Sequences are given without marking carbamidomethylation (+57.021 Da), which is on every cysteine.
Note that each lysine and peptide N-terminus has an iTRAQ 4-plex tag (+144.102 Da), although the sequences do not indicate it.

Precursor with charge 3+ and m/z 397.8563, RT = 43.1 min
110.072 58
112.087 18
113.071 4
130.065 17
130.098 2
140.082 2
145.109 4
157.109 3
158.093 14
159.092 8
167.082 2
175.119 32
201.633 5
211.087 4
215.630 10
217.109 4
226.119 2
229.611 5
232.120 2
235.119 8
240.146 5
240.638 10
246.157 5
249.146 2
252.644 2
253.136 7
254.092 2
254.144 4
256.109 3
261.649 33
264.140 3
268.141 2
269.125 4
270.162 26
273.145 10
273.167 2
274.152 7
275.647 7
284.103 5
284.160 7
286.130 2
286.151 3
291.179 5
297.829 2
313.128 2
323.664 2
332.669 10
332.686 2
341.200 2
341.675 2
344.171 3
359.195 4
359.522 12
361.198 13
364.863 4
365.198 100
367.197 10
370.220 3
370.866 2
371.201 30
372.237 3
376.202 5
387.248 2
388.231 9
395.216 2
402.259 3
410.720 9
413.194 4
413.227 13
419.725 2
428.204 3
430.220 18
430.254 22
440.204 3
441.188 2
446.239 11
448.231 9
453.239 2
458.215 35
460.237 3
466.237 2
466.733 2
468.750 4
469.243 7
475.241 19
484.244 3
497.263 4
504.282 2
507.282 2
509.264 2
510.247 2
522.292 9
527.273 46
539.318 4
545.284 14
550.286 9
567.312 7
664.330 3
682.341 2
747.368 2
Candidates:
#1 ERHPS(ph)WR: 99%
Share of listed intensity explained: 53%
Annotation: 110.072 is immonium H; 112.087 is immonium R-NH3; 145.109 is tag ion; 157.109 is y1-H2O; 158.093 is y1-NH3; 159.092 is immonium W; 175.119 is y1; 215.630 is b2++; 235.119 is int(HP); 246.157 is a1; 264.140 is y4-H3PO4++; 274.152 is b1; 275.647 is b3-NH3++; 284.160 is b3++; 313.128 is y4++; 332.669 is y5-H3PO4++; 332.686 is b4++; 344.171 is y2-NH3; 361.198 is y2; 365.198 is prec-H3PO4+++; 367.197 is b5-H3PO4++; 402.259 is a2; 410.720 is y6-H3PO4++; 413.227 is b2-NH3; 430.220 is y3-H3PO4; 430.254 is b2; 460.237 is b6-H3PO4++; 527.273 is y4-H3PO4; 539.318 is a3; 550.286 is b3-NH3; 567.312 is b3; 664.330 is y5-H3PO4

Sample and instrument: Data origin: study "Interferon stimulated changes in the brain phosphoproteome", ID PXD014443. The sample analysed here came from Mus musculus. Conditions of this sample: material: primary astrocytes; extract: singly phosphorylated peptides; fraction: 2. enzyme=trypsin. MS instrument: Q Exactive.